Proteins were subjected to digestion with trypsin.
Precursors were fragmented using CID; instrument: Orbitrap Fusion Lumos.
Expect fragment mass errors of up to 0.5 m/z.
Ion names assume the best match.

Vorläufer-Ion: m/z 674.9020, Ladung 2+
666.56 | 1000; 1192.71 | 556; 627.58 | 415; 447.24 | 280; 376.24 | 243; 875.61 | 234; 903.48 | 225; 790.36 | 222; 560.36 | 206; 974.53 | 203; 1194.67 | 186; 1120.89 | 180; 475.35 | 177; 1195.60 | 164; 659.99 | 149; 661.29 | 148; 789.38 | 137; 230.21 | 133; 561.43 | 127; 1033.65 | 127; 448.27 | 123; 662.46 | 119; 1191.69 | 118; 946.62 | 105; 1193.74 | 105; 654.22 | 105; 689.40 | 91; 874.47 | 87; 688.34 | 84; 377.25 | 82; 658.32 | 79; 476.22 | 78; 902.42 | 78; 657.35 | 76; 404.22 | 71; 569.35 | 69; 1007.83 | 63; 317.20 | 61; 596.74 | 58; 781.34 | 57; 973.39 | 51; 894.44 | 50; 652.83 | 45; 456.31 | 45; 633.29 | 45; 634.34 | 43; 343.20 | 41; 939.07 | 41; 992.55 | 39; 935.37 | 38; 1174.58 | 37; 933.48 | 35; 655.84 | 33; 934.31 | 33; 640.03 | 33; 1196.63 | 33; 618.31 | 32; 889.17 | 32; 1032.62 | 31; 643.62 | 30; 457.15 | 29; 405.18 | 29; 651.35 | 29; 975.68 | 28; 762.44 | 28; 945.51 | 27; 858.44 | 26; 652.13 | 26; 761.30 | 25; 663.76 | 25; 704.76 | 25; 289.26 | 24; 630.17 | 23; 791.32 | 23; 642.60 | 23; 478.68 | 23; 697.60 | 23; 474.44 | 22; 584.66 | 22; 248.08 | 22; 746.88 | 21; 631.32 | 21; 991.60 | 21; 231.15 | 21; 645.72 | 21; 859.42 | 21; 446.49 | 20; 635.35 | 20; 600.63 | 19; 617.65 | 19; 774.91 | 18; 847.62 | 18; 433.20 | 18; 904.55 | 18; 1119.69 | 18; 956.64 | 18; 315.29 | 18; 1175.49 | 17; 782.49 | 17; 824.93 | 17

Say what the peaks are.
a1+ (289.26); b1+ (317.20); y1+ or a2+ (376.24); b2+ (404.22); y2+ or a3+ (447.24); b3+ (475.35); y3+ (560.36); a4+ (633.29); b4+ (661.29); y4+ (688.34); b5+ (789.38); y5+ (874.47); b6+ (902.42); y7+ (1032.62)

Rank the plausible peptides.
  [TMT6plex]-SSAWQLAK[TMT6plex] (near certain)

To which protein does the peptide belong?
BPI fold-containing family A member 2 (BPIFA2, Q96DR5), residues 68 to 75.